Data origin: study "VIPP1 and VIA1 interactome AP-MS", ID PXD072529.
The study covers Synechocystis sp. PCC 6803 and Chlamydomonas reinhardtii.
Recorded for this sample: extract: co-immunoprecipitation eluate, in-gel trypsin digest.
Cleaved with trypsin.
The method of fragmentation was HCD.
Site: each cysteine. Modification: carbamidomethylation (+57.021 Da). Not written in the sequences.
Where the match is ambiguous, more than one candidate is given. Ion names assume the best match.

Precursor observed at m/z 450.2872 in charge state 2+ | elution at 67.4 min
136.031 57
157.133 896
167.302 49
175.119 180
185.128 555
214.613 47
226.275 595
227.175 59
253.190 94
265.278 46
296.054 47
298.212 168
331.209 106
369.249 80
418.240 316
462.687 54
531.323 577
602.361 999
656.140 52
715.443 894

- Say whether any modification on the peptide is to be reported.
  Nope.

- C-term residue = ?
  R (arginine).

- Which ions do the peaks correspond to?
  a2 157.133
y1 175.119
b2 185.128
internal-LL 227.175
b3 298.212
y3 331.209
b4 369.249
y4 418.240
y5 531.323
y6 602.361
y7 715.443

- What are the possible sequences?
  1) ALLALSGVR, very high